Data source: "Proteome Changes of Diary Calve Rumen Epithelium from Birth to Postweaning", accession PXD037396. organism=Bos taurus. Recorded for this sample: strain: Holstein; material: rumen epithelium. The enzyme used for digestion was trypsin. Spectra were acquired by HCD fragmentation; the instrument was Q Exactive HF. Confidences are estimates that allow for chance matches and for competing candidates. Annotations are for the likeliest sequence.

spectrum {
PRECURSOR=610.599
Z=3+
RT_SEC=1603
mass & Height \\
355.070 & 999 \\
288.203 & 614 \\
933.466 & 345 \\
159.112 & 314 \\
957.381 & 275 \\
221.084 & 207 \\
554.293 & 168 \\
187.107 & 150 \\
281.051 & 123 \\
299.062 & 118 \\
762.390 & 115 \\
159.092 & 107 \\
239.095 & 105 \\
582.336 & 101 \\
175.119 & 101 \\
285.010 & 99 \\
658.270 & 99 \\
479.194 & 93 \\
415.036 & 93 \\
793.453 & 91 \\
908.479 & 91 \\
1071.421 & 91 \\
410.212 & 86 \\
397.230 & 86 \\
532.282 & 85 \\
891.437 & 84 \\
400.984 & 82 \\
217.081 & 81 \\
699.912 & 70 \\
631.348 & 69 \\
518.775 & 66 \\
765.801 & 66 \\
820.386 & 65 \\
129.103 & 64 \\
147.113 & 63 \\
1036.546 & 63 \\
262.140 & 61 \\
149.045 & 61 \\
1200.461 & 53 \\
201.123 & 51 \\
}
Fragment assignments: {"imm. W": 159.092, "a2": 159.112, "y1": 175.119, "b2": 187.107, "y8^2": 479.194, "y5": 658.270, "y13^2": 765.801, "y8": 957.381, "y9": 1071.421, "y10": 1200.461}
Best candidate: SVIGSWENPSDHC(cam)EGR, probable, 90%
Elemental formula: C75H112N24O28S
Calculated mass: 1828.7799 Da
Precursor neutral mass: 1828.775 Da
Residues whose order the peaks leave open: S1-V2, G4-W6, P9-D11, H12-G15